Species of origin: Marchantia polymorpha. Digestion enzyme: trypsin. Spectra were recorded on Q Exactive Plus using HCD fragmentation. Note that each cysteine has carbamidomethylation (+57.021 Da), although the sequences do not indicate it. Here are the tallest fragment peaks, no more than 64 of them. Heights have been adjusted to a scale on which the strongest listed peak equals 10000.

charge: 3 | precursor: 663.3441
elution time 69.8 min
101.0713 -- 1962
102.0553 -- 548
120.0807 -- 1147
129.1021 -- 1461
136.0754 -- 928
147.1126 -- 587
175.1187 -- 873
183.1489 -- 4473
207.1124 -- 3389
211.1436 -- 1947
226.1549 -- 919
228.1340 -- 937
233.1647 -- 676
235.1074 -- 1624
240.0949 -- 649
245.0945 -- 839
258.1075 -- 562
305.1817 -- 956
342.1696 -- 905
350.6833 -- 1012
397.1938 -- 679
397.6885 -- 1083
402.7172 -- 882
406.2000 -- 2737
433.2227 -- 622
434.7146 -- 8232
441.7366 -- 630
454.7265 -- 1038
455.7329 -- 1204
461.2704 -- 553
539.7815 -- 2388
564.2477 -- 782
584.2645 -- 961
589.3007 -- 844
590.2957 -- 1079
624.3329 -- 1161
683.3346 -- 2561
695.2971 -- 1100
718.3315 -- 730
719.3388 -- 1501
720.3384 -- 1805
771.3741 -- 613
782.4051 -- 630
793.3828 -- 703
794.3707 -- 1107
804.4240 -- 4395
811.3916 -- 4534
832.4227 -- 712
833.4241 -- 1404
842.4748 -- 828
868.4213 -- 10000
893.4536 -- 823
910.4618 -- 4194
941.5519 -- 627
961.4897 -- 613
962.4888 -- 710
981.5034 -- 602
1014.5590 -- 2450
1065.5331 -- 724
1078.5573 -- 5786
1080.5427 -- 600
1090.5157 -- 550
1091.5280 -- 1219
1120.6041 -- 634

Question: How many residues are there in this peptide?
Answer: Residue count: 18.

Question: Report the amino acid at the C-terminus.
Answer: K (lysine).

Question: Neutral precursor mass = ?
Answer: The neutral mass is 1987.010 Da, from (m/z − 1.00728) × 3.

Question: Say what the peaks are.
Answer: y1 +K 147.11; y3 +TG 305.18; y5 +GV 461.27; y6 +Y 624.33; y7 +M[Oxidation] 771.37; y8 +P 868.42; y8++ 434.71; y9 +L 981.50; y10 +P 1078.56; y10++ 539.78; b2 +PK 226.15; b5 +QDD 584.26; b6 +V 683.33; b6++ 342.17; b7 +Q 811.39; b7++ 406.20; b8 +V 910.46; b8++ 455.73; b10 +PL 1120.60; y1-H2O 129.10; y8-CH4SO 804.42; y8-CH4SO++ 402.72; y10-CH4SO 1014.56; b7-H2O 793.38; b7-NH3 794.37; b7-H2O++ 397.19; b7-NH3++ 397.69; b15-H2O++ 833.42; internal-PL-CO 183.15; internal-PL 211.14; internal-VQ 228.13; internal-PM[Oxidation] 245.09; internal-PM[Oxidation]YGV 564.25; immonium Q 101.07; immonium Y 136.08

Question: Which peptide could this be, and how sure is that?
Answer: {"PKQDDVQVPLPM[Oxidation]YGVTGK": 0.99}

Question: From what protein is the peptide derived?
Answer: Uncharacterized protein (AXG93_4280s1090, A0A176WLM3), residues 47 to 64 (not unique: other genes encoding it, 1).

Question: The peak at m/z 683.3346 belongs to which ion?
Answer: m/z 683.3346 corresponds to b6, i.e. the first 6 residues (PKQDDV), charge 1+.

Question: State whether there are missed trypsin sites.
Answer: 1; cleavage was missed after K2.

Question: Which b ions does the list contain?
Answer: b2, b5, b6, b7, b8 and b10.